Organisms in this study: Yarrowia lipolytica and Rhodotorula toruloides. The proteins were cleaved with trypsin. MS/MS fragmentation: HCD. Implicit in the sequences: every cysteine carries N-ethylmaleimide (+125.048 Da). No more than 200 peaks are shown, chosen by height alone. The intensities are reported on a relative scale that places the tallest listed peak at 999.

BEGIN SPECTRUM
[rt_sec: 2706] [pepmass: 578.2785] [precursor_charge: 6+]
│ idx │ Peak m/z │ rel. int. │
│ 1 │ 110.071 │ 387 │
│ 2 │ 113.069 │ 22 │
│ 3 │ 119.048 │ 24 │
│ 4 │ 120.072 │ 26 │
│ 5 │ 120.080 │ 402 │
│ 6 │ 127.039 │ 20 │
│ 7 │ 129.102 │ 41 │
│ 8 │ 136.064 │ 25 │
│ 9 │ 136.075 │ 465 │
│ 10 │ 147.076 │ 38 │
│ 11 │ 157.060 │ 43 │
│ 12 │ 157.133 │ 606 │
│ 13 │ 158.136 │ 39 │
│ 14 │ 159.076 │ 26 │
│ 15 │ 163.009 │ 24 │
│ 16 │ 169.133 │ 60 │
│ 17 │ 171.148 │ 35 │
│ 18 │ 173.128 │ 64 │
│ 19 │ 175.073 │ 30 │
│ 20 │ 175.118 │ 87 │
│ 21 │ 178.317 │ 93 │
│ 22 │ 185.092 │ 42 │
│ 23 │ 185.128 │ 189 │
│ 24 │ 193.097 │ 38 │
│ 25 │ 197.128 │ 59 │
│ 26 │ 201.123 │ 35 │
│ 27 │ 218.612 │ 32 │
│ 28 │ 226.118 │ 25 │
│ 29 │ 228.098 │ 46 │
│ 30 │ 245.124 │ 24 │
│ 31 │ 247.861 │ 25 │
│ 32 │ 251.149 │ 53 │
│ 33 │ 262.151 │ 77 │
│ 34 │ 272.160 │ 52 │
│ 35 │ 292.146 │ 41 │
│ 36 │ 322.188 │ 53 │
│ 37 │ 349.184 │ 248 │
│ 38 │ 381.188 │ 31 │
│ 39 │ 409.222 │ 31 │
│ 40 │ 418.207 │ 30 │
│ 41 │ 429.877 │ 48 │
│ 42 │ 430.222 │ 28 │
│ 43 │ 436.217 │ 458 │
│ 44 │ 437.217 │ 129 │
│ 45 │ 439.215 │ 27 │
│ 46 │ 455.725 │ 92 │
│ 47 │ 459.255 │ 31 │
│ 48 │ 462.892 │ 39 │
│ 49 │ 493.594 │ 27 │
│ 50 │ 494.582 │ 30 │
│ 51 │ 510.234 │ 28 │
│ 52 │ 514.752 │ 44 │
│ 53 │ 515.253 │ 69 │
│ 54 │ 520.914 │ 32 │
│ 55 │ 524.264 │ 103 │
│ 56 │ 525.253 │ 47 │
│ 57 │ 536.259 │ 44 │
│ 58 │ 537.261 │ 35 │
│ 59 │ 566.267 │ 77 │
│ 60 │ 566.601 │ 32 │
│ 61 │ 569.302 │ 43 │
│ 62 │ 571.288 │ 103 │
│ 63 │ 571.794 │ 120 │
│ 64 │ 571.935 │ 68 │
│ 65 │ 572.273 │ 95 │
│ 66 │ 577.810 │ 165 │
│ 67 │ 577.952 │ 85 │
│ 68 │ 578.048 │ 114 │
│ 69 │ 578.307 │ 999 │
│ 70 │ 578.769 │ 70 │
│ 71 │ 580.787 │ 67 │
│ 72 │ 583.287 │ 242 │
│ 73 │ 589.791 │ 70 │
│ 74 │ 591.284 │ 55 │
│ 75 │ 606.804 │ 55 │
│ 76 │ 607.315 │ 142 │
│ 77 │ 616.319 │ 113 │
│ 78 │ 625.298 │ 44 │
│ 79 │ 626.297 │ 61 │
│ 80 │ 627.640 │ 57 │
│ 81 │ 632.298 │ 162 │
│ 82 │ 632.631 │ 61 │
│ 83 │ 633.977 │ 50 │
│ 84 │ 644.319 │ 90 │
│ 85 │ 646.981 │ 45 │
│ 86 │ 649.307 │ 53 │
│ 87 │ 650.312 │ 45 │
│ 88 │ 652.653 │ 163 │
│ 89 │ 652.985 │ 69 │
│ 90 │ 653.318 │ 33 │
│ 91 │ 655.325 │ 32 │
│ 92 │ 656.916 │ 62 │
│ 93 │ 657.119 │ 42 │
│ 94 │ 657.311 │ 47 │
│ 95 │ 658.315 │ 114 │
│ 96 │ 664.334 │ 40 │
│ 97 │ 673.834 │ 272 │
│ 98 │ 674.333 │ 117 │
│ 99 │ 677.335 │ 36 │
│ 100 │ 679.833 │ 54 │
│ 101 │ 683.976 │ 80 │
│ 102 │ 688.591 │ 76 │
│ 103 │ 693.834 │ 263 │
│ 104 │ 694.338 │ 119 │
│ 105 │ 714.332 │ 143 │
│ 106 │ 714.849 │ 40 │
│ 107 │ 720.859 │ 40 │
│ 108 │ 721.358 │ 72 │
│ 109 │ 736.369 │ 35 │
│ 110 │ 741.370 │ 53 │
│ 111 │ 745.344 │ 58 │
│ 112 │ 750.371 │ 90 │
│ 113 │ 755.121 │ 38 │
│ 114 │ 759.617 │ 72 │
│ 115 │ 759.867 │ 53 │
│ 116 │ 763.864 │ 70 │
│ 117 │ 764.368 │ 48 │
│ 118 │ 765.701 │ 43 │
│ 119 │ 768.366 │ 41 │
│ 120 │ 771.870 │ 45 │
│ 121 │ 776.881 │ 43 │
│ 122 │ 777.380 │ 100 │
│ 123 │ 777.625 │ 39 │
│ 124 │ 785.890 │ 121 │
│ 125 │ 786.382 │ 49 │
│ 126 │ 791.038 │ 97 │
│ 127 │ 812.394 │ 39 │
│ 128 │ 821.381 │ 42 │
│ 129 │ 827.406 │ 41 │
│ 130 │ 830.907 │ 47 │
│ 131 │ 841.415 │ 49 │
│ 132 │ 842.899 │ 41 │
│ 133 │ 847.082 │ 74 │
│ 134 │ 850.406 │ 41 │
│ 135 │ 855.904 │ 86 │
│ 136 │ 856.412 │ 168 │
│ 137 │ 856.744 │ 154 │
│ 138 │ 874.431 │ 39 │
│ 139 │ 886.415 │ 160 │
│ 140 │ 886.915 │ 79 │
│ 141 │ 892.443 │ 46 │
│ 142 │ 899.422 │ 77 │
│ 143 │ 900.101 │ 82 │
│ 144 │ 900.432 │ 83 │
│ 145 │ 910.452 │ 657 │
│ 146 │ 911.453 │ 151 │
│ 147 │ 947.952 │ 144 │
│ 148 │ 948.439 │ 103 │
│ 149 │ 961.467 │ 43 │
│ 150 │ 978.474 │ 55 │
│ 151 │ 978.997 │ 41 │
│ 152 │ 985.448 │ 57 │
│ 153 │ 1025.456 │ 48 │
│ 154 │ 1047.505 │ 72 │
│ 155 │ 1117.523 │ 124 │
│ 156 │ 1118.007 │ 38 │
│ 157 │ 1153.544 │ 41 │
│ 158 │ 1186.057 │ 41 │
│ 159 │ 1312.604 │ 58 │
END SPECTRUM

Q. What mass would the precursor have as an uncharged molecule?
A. Neutral mass = 6 × (m/z − 1.00728) = 3463.627 Da.

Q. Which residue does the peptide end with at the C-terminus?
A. Arginine [R].

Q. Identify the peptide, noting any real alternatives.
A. ALSSAPRPHSSSPSHAPSSGGYDALHPVMFSSSR (99%)

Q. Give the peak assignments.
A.
110.071 imm. H
120.080 imm. F
136.075 imm. Y
147.076 internal SS-CO
157.060 internal SS-H2O
157.133 a2
158.136 a2+i
159.076 internal SA
169.133 internal PV-CO
173.128 internal LS-CO
175.073 internal SS
175.118 y1
185.092 internal SP
185.128 b2
197.128 internal PV
201.123 internal LS
218.612 y4^2
245.124 y2-NH3
251.149 internal LH
262.151 y2
272.160 b3
292.146 y5^2
322.188 internal ALH
349.184 y3
418.207 y4-H2O
436.217 y4
437.217 internal DALH
455.725 y8^2
459.255 b9^2
515.253 y9-H2O^2
524.264 y9^2
566.267 y5-NH3
571.794 y10-H2O^2
580.787 y10^2
583.287 y5
589.791 b12^2
607.315 y11-H2O^2
616.319 y11^2
632.298 y18^3
632.631 y18^3+i
649.307 internal PVMFSS
650.312 internal PVMFSS+i
652.653 b21^3
652.985 b21^3+i
653.318 b21^3+2i
673.834 y12^2
674.333 y12^2+i
714.332 y6
741.370 b15-H2O^2
745.344 b23^3
750.371 b15^2
776.881 b16-H2O^2
777.380 b16-NH3^2
785.890 b16^2
812.394 y15^2
855.904 y16^2
856.412 y16^2+i
892.443 y8-H2O
899.422 y17^2
910.452 y8
911.453 y8+i
947.952 y18^2
961.467 b29^3
978.474 b21^2
1047.505 y9
1117.523 b23^2